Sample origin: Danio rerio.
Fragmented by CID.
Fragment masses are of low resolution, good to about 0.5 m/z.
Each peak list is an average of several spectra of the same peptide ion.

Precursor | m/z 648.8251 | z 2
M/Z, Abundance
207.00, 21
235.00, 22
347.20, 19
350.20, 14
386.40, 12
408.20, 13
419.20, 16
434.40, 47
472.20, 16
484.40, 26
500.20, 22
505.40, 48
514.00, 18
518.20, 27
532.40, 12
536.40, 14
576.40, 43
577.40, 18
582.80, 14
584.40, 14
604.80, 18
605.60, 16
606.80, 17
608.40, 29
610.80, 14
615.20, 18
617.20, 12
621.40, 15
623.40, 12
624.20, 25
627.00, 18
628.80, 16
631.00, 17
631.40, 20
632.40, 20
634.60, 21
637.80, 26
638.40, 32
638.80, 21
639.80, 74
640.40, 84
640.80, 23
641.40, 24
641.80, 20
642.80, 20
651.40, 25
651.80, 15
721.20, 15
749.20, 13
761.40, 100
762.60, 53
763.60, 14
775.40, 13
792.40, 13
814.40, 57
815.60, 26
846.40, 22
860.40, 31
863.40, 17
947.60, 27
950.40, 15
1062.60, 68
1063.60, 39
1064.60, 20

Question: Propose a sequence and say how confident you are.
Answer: SFDSVNAAASSLK [near certain, 99%]

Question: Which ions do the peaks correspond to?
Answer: b2+ 235.00; y3+ 347.20; b3+ 350.20; b4-H2O+ 419.20; y4+ 434.40; y5+ 505.40; b5-H2O+ 518.20; b5+ 536.40; y6+ 576.40; y6+ 13C 577.40; b6-H2O+ 632.40; p-H2O++ 639.80; b7+ 721.20; y8+ 761.40; y8+ 13C 762.60; b8-NH3+ 775.40; b8+ 792.40; b9-NH3+ 846.40; y9+ 860.40; b9+ 863.40; y10+ 947.60; b10+ 950.40; y11+ 1062.60; y11+ 13C 1063.60